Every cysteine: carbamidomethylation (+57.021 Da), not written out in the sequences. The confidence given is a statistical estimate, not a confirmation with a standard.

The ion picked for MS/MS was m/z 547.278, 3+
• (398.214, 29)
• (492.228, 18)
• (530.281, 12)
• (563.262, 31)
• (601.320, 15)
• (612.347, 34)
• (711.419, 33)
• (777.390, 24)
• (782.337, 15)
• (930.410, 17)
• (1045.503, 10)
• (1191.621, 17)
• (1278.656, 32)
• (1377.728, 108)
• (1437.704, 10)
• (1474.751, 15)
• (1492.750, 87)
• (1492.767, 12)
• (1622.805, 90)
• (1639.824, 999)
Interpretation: FDVSHGSAQVK[hydroxyisobutyryl]GHGK
Reliability: 0.90
Could also be: none close
Mods: hydroxyisobutyrylation on K11
Elemental formula: C71H110N22O23
Calculated mass: 1638.8114 Da
Matched intensity: 84%
Bonds covered: 7 of 14
Specificity: one end was not made by the enzyme
Peak assignments:
y4	398.214
y5 +K[hydroxyisobutyryl]	612.347
y6 +V	711.419
y11	1191.621
y12 +S	1278.656
y13 +V	1377.728
y14 +D	1492.750
y14-18	1474.751
precursor	1639.824

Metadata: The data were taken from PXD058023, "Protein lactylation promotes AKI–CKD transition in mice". The biological material was derived from Mus musculus. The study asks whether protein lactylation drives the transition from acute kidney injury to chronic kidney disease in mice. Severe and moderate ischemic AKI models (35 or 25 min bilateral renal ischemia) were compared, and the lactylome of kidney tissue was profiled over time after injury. Conditions of this sample: material: kidney. The protease here was trypsin. MS used: timsTOF Pro. Fragment m/z values are singly charged equivalents where a charge could be assigned, and as recorded otherwise.